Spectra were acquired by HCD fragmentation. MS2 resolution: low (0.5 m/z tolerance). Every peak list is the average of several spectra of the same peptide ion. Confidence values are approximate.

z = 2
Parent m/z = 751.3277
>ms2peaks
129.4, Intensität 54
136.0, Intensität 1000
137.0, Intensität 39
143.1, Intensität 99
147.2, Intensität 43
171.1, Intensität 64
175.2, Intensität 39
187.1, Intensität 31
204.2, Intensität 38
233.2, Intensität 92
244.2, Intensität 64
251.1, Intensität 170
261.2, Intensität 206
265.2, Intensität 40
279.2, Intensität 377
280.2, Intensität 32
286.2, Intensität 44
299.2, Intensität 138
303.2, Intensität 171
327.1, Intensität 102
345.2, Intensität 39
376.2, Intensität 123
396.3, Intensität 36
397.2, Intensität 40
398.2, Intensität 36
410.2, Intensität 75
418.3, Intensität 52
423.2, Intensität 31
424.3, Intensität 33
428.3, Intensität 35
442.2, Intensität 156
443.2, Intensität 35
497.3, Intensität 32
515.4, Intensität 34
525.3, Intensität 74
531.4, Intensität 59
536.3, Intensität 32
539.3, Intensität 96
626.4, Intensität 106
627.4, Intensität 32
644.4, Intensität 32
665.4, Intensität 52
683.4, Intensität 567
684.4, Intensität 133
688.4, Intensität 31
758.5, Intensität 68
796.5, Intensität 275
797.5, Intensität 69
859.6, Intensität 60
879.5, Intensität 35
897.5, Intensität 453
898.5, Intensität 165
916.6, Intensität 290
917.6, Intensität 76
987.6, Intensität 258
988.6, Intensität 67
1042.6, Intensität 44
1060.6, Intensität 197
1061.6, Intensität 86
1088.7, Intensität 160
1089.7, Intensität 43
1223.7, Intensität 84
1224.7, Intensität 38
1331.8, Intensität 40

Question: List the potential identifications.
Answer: YDYYTIGSYDGGK (confidence 0.99)

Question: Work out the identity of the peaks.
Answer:
- 147.2: y(1)
- 187.1: y(2)-NH3
- 204.2: y(2)
- 244.2: y(3)-NH3
- 251.1: a(2)
- 261.2: y(3)
- 279.2: b(2)
- 376.2: y(4)
- 424.3: b(3)-H2O
- 442.2: b(3)
- 443.2: b(3) iso1
- 539.3: y(5)
- 626.4: y(6)
- 627.4: y(6) iso1
- 665.4: y(7)-H2O
- 683.4: y(7)
- 684.4: y(7) iso1
- 688.4: b(5)-H2O
- 796.5: y(8)
- 797.5: y(8) iso1
- 879.5: y(9)-H2O
- 897.5: y(9)
- 898.5: y(9) iso1
- 1042.6: y(10)-H2O
- 1060.6: y(10)
- 1061.6: y(10) iso1
- 1223.7: y(11)
- 1224.7: y(11) iso1

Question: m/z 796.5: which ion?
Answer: m/z: 796.5 | Ion: y(8) | Description: the last 8 residues (IGSYDGGK), charge 1+

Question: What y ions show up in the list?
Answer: y1, y2, y3, y4, y5, y6, y7, y8, y9, y10 and y11.